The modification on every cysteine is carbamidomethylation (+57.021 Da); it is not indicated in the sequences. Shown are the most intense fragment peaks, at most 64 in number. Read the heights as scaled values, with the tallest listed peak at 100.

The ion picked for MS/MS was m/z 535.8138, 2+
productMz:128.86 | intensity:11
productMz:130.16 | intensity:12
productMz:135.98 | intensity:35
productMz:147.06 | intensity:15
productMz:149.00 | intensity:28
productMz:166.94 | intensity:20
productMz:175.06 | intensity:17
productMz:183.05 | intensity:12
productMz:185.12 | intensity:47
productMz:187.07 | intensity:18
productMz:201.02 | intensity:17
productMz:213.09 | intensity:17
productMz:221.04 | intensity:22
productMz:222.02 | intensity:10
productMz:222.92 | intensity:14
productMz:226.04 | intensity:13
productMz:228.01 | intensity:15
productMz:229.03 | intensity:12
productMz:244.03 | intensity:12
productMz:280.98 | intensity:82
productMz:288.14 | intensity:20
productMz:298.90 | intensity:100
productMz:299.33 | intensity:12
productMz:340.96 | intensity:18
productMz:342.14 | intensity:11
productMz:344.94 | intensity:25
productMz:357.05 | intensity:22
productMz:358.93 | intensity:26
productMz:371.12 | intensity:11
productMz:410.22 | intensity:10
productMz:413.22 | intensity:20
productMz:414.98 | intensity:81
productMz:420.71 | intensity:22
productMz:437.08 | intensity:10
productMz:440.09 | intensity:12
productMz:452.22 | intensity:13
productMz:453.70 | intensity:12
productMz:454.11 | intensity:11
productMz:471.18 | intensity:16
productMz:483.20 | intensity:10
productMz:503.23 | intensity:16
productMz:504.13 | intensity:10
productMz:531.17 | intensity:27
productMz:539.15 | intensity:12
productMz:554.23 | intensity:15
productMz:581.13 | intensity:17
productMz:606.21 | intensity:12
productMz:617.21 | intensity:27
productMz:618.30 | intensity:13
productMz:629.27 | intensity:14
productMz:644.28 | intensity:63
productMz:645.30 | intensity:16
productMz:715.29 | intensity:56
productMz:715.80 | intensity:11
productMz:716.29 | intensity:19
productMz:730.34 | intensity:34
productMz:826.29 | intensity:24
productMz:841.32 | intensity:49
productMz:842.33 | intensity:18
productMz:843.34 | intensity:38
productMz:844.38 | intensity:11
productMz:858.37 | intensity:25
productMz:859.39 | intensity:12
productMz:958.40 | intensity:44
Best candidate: IVQLNDQLK
Confidence: 0.99
Chemical formula: C47H83N13O15
Share of listed intensity explained: 17%
Bond coverage: 5 of 8
Measured neutral mass: 1069.613 Da
Peaks accounted for:
147.06	y1
185.12	a2
213.09	b2
340.96	b3
371.12	y3-NH3
454.11	b4
503.23	y4
617.21	y5
618.30	y5 isotope
730.34	y6
858.37	y7
859.39	y7 isotope

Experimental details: organism=Trichodesmium erythraeum IMS101. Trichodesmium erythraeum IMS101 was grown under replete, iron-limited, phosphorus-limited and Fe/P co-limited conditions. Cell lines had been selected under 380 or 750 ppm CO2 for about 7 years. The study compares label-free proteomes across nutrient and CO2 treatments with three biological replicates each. Sample conditions: strain: IMS101. Proteins were proteolysed with trypsin. Instrument of acquisition: Orbitrap Fusion. Fragments were measured at unit resolution, so match them within 0.5 m/z.